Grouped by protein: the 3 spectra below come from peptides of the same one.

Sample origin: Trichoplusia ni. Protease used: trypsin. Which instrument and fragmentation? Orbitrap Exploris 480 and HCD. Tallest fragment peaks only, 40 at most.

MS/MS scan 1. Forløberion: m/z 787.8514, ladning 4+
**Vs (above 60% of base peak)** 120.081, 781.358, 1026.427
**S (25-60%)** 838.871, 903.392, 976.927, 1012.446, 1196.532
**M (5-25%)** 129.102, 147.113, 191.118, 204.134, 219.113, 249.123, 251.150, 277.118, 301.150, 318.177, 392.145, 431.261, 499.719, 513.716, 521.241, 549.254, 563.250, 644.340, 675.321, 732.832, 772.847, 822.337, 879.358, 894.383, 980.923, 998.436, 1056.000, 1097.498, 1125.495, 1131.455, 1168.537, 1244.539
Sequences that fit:
  DDGSSRGFGFVAFEDPDAAERAC[Carbamidomethyl]MELNGK [near certain, 99%]
Peak identities: immonium F 120.081; y1-H2O 129.102; y1 147.113; int(AF-CO) 191.118; y2 204.134; int(AF) 219.113; int(FE-CO) 249.123; int(FE) 277.118; y3-NH3 301.150; y3 318.177; int(FED) 392.145; y4 431.261; b10^2 513.716; y14^3 521.241; b11^2 563.250; y12^2 675.321; y13^2 732.832; y14-NH3^2 772.847; y14^2 781.358; b8 822.337; y15^2 838.871; b9 879.358; y16-H2O^2 894.383; y16^2 903.392; y17^2 976.927; a10 998.436; y18^2 1012.446; b10 1026.427; a11 1097.498; b11 1125.495; a12 1168.537; b12 1196.532

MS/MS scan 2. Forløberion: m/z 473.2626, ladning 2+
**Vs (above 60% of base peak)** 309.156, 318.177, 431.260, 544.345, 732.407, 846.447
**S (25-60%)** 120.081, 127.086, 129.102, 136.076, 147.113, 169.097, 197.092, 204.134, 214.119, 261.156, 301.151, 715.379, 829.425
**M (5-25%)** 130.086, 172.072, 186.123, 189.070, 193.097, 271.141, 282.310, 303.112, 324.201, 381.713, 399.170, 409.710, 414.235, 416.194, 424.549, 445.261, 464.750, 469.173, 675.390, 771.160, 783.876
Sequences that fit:
  VNGMLLNGK [near certain, 99%]
Peak identities: y1-H2O 129.102; y1-NH3 130.086; y1 147.113; int(NG) 172.072; a2 186.123; int(GM) 189.070; b2-NH3 197.092; y2 204.134; b2 214.119; b3 271.141; y3-NH3 301.151; int(NGM) 303.112; y3 318.177; y4-NH3 414.235; int(NGML) 416.194; y4 431.260; precursor-NH3^2 464.750; y5 544.345; y6 675.390; y7-NH3 715.379; y7 732.407; y8-NH3 829.425; y8 846.447

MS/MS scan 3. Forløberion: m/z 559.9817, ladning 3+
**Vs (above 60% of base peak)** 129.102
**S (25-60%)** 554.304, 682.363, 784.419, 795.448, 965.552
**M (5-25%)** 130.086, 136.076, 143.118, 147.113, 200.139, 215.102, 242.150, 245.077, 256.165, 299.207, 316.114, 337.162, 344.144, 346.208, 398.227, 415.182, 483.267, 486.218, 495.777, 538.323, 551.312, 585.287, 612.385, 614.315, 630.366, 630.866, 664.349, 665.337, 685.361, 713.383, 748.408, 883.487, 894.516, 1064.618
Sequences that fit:
  AKVDEAVAVLQAHQAK [near certain, 99%]
Peak identities: y1-H2O 129.102; y1-NH3 130.086; y1 147.113; b2 200.139; int(VD) 215.102; int(LQ) 242.150; int(DE) 245.077; b3 299.207; int(DEA) 316.114; int(QAH) 337.162; int(VDE) 344.144; y3 346.208; y7^2 398.227; int(VDEA) 415.182; y4 483.267; y5 554.304; b6 614.315; y6-NH3 665.337; y6 682.363; b7 713.383; b8 784.419; y7 795.448; b9 883.487; y8 894.516; y9 965.552; y10 1064.618

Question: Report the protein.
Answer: Polyadenylate-binding protein (LOC113496349, A0A7E5VT50).

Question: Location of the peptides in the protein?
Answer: VNGMLLNGK (159-167), DDGSSRGFGFVAFEDPDAAERACMELNGK (227-255), AKVDEAVAVLQAHQAK (589-604).

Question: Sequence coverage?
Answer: The protein has 611 residues and they cover 54 of them (9%).